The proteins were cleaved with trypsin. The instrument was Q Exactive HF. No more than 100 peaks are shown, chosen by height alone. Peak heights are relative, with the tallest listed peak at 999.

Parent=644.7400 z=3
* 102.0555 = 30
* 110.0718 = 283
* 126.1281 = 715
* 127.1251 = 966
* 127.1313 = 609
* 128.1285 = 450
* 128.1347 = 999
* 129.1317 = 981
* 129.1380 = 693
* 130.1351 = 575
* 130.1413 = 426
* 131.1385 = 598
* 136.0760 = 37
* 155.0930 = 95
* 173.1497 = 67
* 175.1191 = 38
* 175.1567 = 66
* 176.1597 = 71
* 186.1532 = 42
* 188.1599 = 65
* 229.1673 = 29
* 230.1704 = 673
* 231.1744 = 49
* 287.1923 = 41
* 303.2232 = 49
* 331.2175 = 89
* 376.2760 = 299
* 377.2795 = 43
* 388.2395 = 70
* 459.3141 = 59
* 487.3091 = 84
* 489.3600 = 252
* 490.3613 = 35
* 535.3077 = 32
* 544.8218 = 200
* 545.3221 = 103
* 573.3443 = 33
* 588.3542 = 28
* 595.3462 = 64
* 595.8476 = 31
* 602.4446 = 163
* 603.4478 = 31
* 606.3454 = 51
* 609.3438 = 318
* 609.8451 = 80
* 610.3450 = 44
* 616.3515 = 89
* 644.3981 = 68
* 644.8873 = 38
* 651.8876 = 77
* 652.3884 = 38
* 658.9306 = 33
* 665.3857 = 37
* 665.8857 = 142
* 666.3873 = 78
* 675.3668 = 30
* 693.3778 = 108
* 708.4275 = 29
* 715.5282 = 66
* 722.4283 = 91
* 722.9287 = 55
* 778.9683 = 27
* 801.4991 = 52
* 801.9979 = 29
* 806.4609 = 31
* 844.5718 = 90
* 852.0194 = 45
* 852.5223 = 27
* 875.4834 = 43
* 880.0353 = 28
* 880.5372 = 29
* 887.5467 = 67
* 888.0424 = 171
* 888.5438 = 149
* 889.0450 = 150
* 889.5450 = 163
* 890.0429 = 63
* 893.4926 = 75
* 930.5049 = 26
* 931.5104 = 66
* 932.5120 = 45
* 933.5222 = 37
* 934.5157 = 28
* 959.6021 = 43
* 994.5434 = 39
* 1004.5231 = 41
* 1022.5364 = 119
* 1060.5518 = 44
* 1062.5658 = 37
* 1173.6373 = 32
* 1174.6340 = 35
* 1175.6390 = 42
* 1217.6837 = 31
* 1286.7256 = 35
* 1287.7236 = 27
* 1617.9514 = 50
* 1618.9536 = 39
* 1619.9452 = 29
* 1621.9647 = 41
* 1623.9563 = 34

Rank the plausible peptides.
(+229.16)-TGVEK(+229.16)DEIILK(+229.16) [99%]

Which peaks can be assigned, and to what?
102.0555 immonium E
126.1281 reporter ion
127.1251 reporter ion
127.1313 reporter ion
128.1285 reporter ion
128.1347 reporter ion
129.1317 reporter ion
129.1380 reporter ion
130.1351 reporter ion
130.1413 reporter ion
131.1385 reporter ion
230.1704 cleaved tag
231.1744 cleaved tag 13C
303.2232 a1
331.2175 b1
376.2760 y1
377.2795 y1 13C
388.2395 b2
459.3141 a3
487.3091 b3
489.3600 y2
490.3613 y2 13C
544.8218 b6(2+)
545.3221 b6(2+) 13C
588.3542 a4
602.4446 y3
603.4478 y3 13C
609.3438 b7(2+)
609.8451 b7(2+) 13C
610.3450 b7(2+) 13C2
616.3515 b4
658.9306 y7(2+)
665.8857 b8(2+)
666.3873 b8(2+) 13C
715.5282 y4
722.4283 b9(2+)
722.9287 b9(2+) 13C
778.9683 b10(2+)
801.4991 y10(2+)
801.9979 y10(2+) 13C
844.5718 y5
959.6021 y6
1217.6837 b7